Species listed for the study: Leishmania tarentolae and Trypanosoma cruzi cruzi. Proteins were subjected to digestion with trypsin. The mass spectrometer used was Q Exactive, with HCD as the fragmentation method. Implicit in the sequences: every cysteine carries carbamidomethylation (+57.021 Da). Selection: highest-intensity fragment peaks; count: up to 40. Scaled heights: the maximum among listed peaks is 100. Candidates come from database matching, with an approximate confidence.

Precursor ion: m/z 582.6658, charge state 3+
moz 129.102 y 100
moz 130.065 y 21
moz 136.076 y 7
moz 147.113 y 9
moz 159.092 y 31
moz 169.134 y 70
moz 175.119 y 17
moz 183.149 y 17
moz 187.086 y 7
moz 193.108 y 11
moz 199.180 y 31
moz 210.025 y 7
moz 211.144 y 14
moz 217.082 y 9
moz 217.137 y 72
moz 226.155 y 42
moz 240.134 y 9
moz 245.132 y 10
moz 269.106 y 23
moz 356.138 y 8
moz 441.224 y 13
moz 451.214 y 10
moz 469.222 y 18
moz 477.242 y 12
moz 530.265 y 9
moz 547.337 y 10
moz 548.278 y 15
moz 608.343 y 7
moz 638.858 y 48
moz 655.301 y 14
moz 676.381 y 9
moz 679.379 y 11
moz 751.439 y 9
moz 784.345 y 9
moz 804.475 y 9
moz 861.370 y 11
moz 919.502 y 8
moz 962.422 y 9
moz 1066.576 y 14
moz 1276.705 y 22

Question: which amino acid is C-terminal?
R, arginine.

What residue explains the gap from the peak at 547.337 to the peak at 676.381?
A residue mass of 129.043, that of glutamate (E), matches the observed gap of 129.044.

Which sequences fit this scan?
IMPKPIFDKEKLMR
Confidence in the match: very high, 99%

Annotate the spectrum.
* 175.119 = y1
* 217.137 = a2
* 245.132 = b2
* 547.337 = y4
* 638.858 = y10^2
* 676.381 = y5
* 804.475 = y6
* 919.502 = y7
* 1066.576 = y8
* 1276.705 = y10